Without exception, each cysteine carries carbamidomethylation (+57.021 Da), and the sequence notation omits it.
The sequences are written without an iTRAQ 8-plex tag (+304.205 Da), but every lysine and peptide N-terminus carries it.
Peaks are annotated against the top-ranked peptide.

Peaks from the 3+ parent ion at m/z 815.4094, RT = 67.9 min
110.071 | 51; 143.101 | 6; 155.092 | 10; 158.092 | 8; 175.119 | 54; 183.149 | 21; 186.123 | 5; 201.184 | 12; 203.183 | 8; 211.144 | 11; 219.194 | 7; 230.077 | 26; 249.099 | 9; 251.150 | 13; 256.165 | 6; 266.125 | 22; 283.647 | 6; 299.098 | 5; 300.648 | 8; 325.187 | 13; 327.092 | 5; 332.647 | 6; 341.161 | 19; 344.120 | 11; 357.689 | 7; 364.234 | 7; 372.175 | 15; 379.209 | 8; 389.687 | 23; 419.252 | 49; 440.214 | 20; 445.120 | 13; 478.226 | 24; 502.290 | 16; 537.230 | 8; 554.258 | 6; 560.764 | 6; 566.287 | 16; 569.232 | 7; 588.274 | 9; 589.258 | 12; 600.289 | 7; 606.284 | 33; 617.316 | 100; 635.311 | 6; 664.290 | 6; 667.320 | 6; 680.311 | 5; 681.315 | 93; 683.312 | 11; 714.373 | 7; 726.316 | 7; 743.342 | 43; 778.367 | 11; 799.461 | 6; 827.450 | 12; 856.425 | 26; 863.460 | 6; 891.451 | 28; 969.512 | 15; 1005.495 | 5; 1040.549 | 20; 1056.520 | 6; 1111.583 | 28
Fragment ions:
- H immonium, 110.071
- y1-NH3, 158.092
- y1, 175.119
- int(PL-CO), 183.149
- int(PL), 211.144
- int(ND), 230.077
- int(LH), 251.150
- int(AAL), 256.165
- int(HQ), 266.125
- int(PLN), 325.187
- int(NDN), 344.120
- int(LLH), 364.234
- y6^2, 372.175
- int(LHQ), 379.209
- b1, 419.252
- int(DPLN), 440.214
- y4, 478.226
- b2-CH4SO, 502.290
- int(PLNDN), 554.258
- b2, 566.287
- y5-H2O, 588.274
- y5-NH3, 589.258
- y5, 606.284
- b3-CH4SO, 617.316
- b3-NH3, 664.290
- b3, 681.315
- b4-CH4SO, 714.373
- y6-NH3, 726.316
- y6, 743.342
- b4, 778.367
- b5-CH4SO, 827.450
- y7, 856.425
- a5, 863.460
- b5, 891.451
- y8, 969.512
- b6, 1005.495
- y9, 1040.549
- b7-CH4SO, 1056.520
- y10, 1111.583
Peptide call: NM[+15.9949]DPLNDNVAALLHQSTDR [99%]
Modifications: oxidation on M2
Elemental formula: C94[13C]7H166N31[15N]O36S
Error: -0.2 ppm
Share of listed intensity explained: 80%
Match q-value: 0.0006
Neutral mass: 2443.206 Da
Order not fixed by the main ion series: D7-V9, S16-D18

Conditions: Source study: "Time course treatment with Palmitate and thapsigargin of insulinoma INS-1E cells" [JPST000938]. The analysed material came from Rattus rattus. Conditions of this sample: material: INS-1E insulinoma cells; strain: INS-1E. Proteolysis was carried out with trypsin. MS/MS on LTQ Orbitrap Velos, fragmentation by HCD.